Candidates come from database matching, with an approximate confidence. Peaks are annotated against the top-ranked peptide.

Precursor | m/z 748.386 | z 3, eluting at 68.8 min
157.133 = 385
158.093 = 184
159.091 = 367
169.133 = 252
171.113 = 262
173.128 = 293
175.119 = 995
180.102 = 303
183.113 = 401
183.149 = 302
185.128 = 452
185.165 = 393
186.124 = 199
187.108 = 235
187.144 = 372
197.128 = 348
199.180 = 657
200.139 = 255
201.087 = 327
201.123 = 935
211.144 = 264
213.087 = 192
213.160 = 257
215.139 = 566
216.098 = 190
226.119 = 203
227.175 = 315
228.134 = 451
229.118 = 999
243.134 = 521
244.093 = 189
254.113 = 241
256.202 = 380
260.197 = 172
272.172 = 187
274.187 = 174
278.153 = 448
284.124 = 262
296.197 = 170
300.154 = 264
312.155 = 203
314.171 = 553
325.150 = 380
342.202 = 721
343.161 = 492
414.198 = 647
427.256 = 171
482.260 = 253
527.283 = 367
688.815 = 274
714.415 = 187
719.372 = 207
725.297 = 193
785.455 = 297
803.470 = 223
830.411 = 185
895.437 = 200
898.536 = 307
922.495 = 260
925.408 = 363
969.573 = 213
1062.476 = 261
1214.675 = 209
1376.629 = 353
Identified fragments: [(278.153, "y2 +MK"), (254.113, "y4^2+ +ND"), (725.297, "y6 +MS"), (925.408, "y8 +SL"), (1062.476, "y9 +H"), (1376.629, "y12 +SVQ"), (688.815, "y12^2+"), (830.411, "y15^2+ +ALV"), (229.118, "b2 +LD"), (342.202, "b3 +I"), (201.123, "a2"), (314.171, "IEA internal"), (427.256, "IIEA internal")]
Possible identities:
1. LDIIEALVSVQHSLMSNDMK, 0.90
PTMs: none; Molecular formula: C96H163N25O32S2; Intensity explained: 26%; Bond coverage: 9 of 19; Protein's organism: Aliivibrio salmonicida; Observed mass: 2242.136 Da; Order not shown by the fragments: L1-D2, I4-E5, A6-V8, S9-Q11, S13-L14, M15-S16, N17-D18, M19-K20

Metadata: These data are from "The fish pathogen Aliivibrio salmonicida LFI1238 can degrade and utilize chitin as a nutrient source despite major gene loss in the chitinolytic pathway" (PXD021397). In terms of species, the sample is from Aliivibrio salmonicida LFI1238. Cleaved with trypsin. MS/MS on Q Exactive, fragmentation by HCD.